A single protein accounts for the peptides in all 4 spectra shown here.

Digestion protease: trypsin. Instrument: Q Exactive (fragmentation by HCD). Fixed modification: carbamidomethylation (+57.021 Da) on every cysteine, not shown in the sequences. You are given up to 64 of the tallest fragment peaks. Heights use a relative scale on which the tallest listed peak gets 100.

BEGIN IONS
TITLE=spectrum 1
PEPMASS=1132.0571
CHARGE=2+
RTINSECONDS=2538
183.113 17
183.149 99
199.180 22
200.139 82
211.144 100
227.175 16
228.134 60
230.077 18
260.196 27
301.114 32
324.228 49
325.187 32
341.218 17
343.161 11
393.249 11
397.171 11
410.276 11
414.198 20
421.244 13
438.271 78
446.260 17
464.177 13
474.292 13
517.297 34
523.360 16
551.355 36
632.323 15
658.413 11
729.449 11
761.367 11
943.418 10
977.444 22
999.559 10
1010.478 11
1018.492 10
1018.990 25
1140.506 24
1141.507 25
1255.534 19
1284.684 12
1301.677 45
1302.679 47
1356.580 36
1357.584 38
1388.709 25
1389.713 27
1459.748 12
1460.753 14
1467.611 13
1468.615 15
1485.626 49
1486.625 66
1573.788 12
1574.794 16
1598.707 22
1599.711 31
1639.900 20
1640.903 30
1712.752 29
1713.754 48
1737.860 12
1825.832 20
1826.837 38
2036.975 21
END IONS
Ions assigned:
mz,ion
260.196,y2 +LK
474.292,y4 +DV
658.413,y6 +AI
729.449,y7 +A
1301.677,y12
1388.709,y13 +S
1459.748,y14 +A
1573.788,y15 +N
2036.975,y19
1018.990,y19^2
227.175,b2 +II
341.218,b3 +N
1010.478,y19-NH3^2
199.180,a2
1302.679,y12 13C
1389.713,y13 13C
1460.753,y14 13C
1574.794,y15 13C
Possible identities:
* IINDAYNASPQSMEAAIDVLK	90%

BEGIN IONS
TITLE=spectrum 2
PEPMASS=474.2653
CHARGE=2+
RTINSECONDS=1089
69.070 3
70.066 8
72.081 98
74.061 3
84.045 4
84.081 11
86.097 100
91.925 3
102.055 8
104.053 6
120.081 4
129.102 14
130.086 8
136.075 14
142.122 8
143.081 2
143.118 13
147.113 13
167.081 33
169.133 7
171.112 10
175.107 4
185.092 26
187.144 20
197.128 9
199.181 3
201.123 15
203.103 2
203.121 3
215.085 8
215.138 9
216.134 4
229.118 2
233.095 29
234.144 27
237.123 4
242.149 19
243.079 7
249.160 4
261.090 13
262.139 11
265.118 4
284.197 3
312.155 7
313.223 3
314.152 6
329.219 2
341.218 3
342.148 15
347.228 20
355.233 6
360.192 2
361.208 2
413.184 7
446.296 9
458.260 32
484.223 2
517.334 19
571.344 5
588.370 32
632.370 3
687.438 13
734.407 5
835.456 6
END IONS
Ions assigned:
mz,ion
147.113,y1 +K
234.144,y2 +S
347.228,y3 +L
446.296,y4 +V
517.334,y5 +A
588.370,y6 +A
687.438,y7 +V
261.090,b2 +EM
129.102,y1-H2O
130.086,y1-NH3
216.134,y2-H2O
329.219,y3-H2O
215.138,y4-NH3^2
571.344,y6-NH3
243.079,b2-H2O
342.148,b3-H2O
413.184,b4-H2O
484.223,b5-H2O
102.055,a1
233.095,a2
143.081,int(AA)
143.118,int(VA-CO)
171.112,int(VA)
201.123,int(LS)
242.149,int(VAA)
284.197,int(AVL)
341.218,int(VAAV)
355.233,int(AAVL)
72.081,Imm-V
84.045,Imm-E-H2O
84.081,Imm-K-NH3
86.097,Imm-L/I
104.053,Imm-M
Possible identities:
* EMVAAVLSK	99%

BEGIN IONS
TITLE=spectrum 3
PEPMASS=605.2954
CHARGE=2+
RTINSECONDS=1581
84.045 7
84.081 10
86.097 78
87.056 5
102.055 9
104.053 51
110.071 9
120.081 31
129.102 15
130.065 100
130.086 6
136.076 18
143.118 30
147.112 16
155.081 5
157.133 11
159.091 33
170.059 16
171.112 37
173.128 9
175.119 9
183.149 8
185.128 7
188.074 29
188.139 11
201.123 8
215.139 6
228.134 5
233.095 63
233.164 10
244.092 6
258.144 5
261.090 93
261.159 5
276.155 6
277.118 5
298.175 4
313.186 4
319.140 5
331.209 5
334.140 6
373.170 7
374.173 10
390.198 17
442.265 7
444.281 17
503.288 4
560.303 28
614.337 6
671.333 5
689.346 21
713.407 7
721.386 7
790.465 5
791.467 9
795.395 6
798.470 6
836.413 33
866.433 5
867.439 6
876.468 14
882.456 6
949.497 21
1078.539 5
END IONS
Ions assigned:
mz,ion
147.112,y1 +K
276.155,y2 +E
390.198,y3 +N
560.303,y5 +GL
689.346,y6 +E
836.413,y7 +F
949.497,y8 +I
1078.539,y9 +E
261.090,b2 +ME
374.173,b3 +I
129.102,y1-H2O
130.086,y1-NH3
258.144,y2-H2O
373.170,y3-NH3
671.333,y6-H2O
233.095,a2
143.118,int(GL-CO)
171.112,int(GL)
228.134,int(LN)
233.164,int(IF-CO)
244.092,int(NE)
261.159,int(IF)
277.118,int(FE)
334.140,int(FEG)
84.045,Imm-E-H2O
84.081,Imm-K-NH3
86.097,Imm-L/I
87.056,Imm-N
102.055,Imm-E
104.053,Imm-M
120.081,Imm-F
Possible identities:
* MEIFEGLNEK	99%

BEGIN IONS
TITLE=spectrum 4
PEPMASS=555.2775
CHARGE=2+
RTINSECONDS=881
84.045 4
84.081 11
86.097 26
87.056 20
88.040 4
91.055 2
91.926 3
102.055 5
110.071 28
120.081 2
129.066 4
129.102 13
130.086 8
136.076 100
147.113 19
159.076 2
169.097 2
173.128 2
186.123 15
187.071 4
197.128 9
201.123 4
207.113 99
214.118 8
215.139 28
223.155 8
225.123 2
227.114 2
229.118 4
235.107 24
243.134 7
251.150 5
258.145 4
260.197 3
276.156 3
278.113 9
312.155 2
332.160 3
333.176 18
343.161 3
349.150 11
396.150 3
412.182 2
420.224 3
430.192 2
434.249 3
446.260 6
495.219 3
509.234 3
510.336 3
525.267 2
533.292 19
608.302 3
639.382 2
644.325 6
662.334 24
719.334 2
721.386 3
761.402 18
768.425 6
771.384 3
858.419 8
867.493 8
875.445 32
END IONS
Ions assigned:
mz,ion
147.113,y1 +K
276.156,y2 +E
333.176,y3 +G
446.260,y4 +L
533.292,y5 +S
662.334,y6 +E
761.402,y7 +V
875.445,y8 +N
235.107,b2 +AY
349.150,b3 +N
129.102,y1-H2O
130.086,y1-NH3
258.145,y2-H2O
644.325,y6-H2O
858.419,y8-NH3
207.113,a2
159.076,int(GE-CO)
173.128,int(SL-CO)
186.123,int(NV-CO)
187.071,int(GE)
201.123,int(SL)
214.118,int(NV)
229.118,int(VE)
278.113,int(YN)
343.161,int(NVE)
430.192,int(NVES)
84.045,Imm-E-H2O
84.081,Imm-K-NH3
86.097,Imm-L/I
87.056,Imm-N
102.055,Imm-E
136.076,Imm-Y
Possible identities:
* AYNVESLGEK	99%

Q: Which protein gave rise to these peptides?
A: UDP-N-acetylmuramoyl-tripeptide--D-alanyl-D-alanine ligase (murF, A3DE30, Acetivibrio thermocellus).

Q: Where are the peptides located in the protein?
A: EMVAAVLSK (120-128), MEIFEGLNEK (207-216), AYNVESLGEK (252-261), IINDAYNASPQSMEAAIDVLK (330-350).

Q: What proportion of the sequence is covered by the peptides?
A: 50 of 457 residues, which is 11%.